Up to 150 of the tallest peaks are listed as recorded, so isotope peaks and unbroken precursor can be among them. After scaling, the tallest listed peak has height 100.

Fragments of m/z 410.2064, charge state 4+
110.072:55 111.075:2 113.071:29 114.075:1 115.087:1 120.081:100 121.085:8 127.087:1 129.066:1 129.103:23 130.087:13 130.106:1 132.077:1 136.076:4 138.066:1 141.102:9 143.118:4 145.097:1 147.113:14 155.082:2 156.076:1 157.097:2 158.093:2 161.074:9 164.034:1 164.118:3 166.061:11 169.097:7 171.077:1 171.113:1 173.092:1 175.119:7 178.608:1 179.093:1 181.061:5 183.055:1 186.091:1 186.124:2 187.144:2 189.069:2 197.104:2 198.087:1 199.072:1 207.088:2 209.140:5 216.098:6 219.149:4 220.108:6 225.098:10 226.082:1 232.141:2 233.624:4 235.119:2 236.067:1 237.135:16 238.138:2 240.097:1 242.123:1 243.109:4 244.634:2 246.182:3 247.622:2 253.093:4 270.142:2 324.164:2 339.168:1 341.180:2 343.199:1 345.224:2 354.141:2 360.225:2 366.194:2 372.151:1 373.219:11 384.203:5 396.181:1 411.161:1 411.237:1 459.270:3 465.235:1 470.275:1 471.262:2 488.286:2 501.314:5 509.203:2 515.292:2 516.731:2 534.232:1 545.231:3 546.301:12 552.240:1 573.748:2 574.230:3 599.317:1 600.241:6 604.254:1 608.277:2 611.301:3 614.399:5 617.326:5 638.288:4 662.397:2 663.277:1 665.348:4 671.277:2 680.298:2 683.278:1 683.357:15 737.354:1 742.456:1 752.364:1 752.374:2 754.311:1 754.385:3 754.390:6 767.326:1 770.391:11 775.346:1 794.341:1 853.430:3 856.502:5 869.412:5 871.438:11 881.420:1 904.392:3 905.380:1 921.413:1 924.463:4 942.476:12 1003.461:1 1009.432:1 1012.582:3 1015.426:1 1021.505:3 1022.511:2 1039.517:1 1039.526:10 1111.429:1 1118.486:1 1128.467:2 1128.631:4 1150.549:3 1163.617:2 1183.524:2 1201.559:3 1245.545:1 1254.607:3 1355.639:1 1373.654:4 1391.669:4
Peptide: FVHSQGLDHEQNVK
How sure: firm, 99%
Lower-ranked matches: -
PTMs: none; Elemental formula: C71H108N22O23; Precursor error: +0.4 ppm; Matched intensity: 50%; Cleavages seen: 10 of 13; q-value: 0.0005; Neutral mass: 1636.796 Da; Specificity: one end was not made by the enzyme; Order taken from the database: F1-V2, S4-Q5, G6-L7
Ion assignments: 110.072 immonium H; 111.075 immonium H M+1; 120.081 immonium F; 121.085 immonium F M+1; 129.103 y1-18; 130.087 y1-17; 130.106 y1-18 M+1; 143.118 int GL-28; 147.113 y1; 171.113 int GL; 197.104 int HS-28; 198.087 int SQ-18; 207.088 int HS-18; 209.140 int VH-28; 216.098 int SQ; 219.149 a2; 225.098 int HS; 237.135 int VH; 238.138 int VH M+1; 243.109 int QN; 246.182 y2; 253.093 int DH; 324.164 int VHS; 343.199 y3-17; 354.141 int EQN-18; 360.225 y3; 366.194 b3-18; 372.151 int EQN; 384.203 b3; 470.275 y4-18; 471.262 y4-17; 488.286 y4; 599.317 y5-18; 617.326 y5; 737.354 y6-17; 752.374 b7-17; 754.385 y6; 869.412 y7; 1039.526 y9; 1254.607 y11; 1373.654 y12-18; 1391.669 y12

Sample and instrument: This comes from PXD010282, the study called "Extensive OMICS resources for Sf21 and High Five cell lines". The study covers Spodoptera frugiperda and Trichoplusia ni. Sample conditions: strain: Sf21; material: cells; extract: tryptic peptides, high pH reversed-phase prefractionated; method: MaxQuant Andromeda peak list, HCD FTMS. For digestion, trypsin was used. These are deconvoluted peaks, so an ion of higher charge, the precursor included, can appear at its 1+ m/z.